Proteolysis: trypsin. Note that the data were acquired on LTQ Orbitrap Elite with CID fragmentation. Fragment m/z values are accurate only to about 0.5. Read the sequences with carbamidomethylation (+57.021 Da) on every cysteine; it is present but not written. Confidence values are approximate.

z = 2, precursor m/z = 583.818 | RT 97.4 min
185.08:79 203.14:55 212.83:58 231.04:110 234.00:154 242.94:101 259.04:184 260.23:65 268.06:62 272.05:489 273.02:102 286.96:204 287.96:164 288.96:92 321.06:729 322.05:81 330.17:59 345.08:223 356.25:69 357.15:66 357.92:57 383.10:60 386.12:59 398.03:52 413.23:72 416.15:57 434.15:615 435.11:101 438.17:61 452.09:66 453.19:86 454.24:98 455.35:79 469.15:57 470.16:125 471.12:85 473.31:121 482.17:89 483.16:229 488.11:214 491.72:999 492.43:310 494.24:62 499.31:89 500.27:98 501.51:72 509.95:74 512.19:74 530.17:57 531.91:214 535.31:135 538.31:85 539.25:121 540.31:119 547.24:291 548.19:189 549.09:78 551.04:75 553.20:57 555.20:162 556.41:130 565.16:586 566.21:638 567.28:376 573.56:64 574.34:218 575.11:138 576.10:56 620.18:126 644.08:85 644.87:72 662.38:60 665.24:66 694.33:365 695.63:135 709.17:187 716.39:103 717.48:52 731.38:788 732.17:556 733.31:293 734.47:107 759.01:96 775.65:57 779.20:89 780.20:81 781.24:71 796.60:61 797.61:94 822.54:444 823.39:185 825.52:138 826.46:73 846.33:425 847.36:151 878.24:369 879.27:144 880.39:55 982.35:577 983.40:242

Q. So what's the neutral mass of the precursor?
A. The expression (m/z − 1.00728) × 2 evaluates to 1165.621 Da.

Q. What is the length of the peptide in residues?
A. Peptide length = 10 residues.

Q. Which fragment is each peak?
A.
b2 185.08
y2 234.00
y3 321.06
b3 345.08
y4-H2O 416.15
y4 434.15
y4 M+1 435.11
y8^2 491.72
y5-NH3 530.17
y5 547.24
b5 620.18
y6 694.33
y7 822.54
y7 M+1 823.39
b7 846.33
b7 M+1 847.36
y8 982.35
y8 M+1 983.40

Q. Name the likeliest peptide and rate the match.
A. {"ALCQFILSSK": "99%"}

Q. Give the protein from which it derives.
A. Inner membrane transport protein YqeG (yqeG, P63342), residues 57 to 66.